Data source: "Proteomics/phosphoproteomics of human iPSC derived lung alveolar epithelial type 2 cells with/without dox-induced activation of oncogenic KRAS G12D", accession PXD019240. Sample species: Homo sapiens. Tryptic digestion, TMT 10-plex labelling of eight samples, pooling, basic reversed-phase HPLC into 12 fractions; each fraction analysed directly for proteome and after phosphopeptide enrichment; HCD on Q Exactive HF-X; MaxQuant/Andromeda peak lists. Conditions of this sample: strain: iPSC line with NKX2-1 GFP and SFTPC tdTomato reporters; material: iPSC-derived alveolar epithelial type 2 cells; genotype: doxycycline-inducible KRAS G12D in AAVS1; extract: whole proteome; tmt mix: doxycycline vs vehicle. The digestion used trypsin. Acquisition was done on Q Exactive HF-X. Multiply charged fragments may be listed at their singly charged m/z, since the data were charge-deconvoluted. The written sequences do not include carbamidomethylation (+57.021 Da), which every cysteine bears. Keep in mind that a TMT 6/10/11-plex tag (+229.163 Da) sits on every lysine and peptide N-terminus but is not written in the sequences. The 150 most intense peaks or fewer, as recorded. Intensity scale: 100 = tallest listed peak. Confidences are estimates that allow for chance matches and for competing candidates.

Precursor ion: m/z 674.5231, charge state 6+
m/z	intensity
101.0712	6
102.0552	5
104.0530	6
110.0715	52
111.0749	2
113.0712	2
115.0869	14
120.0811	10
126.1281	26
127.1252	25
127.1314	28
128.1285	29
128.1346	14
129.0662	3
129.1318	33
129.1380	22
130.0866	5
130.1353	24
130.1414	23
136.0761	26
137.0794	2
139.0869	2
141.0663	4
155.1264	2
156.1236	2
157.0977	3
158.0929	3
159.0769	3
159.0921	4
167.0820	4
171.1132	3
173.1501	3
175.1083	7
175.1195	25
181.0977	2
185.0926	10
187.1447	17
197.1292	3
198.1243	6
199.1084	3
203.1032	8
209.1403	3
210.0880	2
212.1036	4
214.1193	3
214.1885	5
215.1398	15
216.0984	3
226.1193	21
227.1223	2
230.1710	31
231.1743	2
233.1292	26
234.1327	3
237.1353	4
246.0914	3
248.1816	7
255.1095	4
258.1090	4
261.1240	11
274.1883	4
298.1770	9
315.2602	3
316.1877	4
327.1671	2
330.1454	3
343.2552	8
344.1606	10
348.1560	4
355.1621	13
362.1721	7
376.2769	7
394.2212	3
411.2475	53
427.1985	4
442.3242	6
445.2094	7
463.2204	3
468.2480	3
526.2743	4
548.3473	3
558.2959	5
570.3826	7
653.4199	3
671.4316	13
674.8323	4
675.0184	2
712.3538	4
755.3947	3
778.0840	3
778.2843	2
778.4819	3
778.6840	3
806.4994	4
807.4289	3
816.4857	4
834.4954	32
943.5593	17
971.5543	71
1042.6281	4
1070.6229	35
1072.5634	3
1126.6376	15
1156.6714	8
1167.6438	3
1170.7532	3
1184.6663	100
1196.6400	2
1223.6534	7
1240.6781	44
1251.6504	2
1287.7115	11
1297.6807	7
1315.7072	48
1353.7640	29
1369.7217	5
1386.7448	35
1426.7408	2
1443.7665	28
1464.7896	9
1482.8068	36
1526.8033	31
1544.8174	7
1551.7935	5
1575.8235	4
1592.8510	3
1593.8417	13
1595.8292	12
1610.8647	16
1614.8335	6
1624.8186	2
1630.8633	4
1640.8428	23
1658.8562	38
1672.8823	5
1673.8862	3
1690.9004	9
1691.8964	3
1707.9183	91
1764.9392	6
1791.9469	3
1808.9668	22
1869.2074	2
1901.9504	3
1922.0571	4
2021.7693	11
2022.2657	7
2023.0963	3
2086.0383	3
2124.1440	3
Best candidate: IVQTYHVNMAGTNPYTTITPQEINGKWDHVR
Est. probability: 0.99
Modifications: only the fixed ones; Formula: C175[13C]8H283N47[15N]2O52S; Theoretical neutral mass: 4041.0936 Da; Error: +0.3 ppm; Backbone bonds with an ion: 28 of 30; Species: Homo sapiens; Measured neutral mass: 4041.095 Da
Peak labels: 1184.6663 -> b8; 1707.9183 -> y12; 971.5543 -> b6; 411.2475 -> y3; 110.0715 -> H immonium; 1315.7072 -> b9; 1240.6781 -> y8; 1658.8562 -> b13; 1482.8068 -> y10; 1386.7448 -> b10; 1070.6229 -> b7; 129.1318 -> reporter; 834.4954 -> b5; 230.1710 -> intact tag; 1526.8033 -> b12-H2O; 1353.7640 -> y9; 128.1285 -> reporter; 1443.7665 -> b11; 127.1314 -> reporter; 233.1292 -> int PY-CO; 126.1281 -> reporter; 136.0761 -> Y immonium; 127.1252 -> reporter; 175.1195 -> y1; 130.1353 -> reporter; 130.1414 -> reporter; 1640.8428 -> b13-H2O; 1808.9668 -> y13; 129.1380 -> reporter; 226.1193 -> int PQ; 943.5593 -> a6; 187.1447 -> int TI-CO; 1610.8647 -> y11; 1126.6376 -> y7; 215.1398 -> int TI; 128.1346 -> reporter; 355.1621 -> int PQE; 1593.8417 -> y11-NH3; 671.4316 -> b4; 1287.7115 -> a9; 261.1240 -> int PY; 344.1606 -> int PYT-H2O; 185.0926 -> int TT-H2O; 1690.9004 -> y12-NH3; 1464.7896 -> y10-H2O; 298.1770 -> int TTI-H2O; 1156.6714 -> a8; 203.1032 -> int TT; 343.2552 -> b1; 175.1083 -> int TT-CO; 1544.8174 -> b12; 570.3826 -> b3; 362.1721 -> int PYT; 1223.6534 -> y8-NH3; 101.0712 -> Q immonium; 104.0530 -> M immonium; 198.1243 -> int PQ-CO; 442.3242 -> b2; 102.0552 -> E immonium; 1369.7217 -> b10-NH3; 1922.0571 -> y14; 816.4857 -> b5-H2O; 1630.8633 -> a13; 141.0663 -> int GT-H2O; 712.3538 -> y5; 237.1353 -> int HV; 316.1877 -> int TTI; 159.0921 -> W immonium; 526.2743 -> y4; 258.1090 -> int QE; 1042.6281 -> a7; 274.1883 -> y2; 806.4994 -> a5; 212.1036 -> int NP; 234.1327 -> int PY-CO isotope; 216.0984 -> int TN; 199.1084 -> int TP; 1691.8964 -> y12-NH3 isotope; 171.1132 -> int TP-CO; 315.2602 -> a1; 246.0914 -> int NM; 159.0769 -> int GT; 1592.8510 -> y11-H2O; 653.4199 -> b4-H2O; 394.2212 -> y3-NH3; 214.1193 -> int VN; 209.1403 -> int HV-CO; 1901.9504 -> b15-NH3; 1791.9469 -> y13-NH3; 2124.1440 -> y16; 463.2204 -> int PYTT; 197.1292 -> int TI-H2O; 158.0929 -> y1-NH3; 129.0662 -> int AG; 468.2480 -> int PQEI; 1167.6438 -> b8-NH3; 2023.0963 -> y15; 327.1671 -> int TPQ; 231.1743 -> intact tag isotope; 181.0977 -> int TP-H2O; 111.0749 -> H immonium isotope; 227.1223 -> int PQ isotope; 137.0794 -> Y immonium isotope; 1426.7408 -> b11-NH3